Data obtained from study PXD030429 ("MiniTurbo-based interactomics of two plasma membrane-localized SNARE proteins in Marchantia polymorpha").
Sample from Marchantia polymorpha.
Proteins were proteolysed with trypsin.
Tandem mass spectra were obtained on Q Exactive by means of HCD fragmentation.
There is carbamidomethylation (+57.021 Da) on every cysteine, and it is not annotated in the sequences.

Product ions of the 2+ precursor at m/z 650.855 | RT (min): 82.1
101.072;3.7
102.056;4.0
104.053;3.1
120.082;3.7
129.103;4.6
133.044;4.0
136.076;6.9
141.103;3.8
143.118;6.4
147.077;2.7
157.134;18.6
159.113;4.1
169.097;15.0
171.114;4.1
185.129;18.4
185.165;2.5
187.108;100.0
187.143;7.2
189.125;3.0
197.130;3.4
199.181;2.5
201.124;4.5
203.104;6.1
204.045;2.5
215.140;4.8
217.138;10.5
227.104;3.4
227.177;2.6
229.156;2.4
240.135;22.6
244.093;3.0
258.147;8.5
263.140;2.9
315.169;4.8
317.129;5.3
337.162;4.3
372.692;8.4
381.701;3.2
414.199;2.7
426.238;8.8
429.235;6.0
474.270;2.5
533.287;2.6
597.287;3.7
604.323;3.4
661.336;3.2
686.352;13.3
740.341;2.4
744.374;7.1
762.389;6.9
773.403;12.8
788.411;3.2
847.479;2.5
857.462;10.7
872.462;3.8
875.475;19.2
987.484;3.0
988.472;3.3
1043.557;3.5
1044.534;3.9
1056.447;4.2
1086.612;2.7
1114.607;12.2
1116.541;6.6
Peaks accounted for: 187.108 y2, 240.135 y3-H2O, 875.475 b10, 169.097 y2-H2O, 1114.607 b13, 857.462 b10-H2O, 426.238 y5, 258.147 y3, 372.692 b9-H2O^2+, 187.143 int. TI-CO, 744.374 b9-H2O, 762.389 b9, 143.118 int. VA-CO, 429.235 b10-H2O^2+, 215.140 int. TI, 337.162 b4, 171.114 int. VA, 1043.557 b12, 604.323 b7, 197.130 int. PV, 381.701 b9^2+, 661.336 b8, 1086.612 a13, 533.287 b6, 847.479 a10
Rank 1: HAGAPVAGTIPAAPA - 0.99
Formula: C58H93N17O17 | Cleavages seen: 8 of 14 | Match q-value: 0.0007 | Taxon: Marchantia polymorpha | Neutral mass: 1299.695 Da | Order not shown by the fragments: H1-A4, P5-V6, P11-A12, P14-A15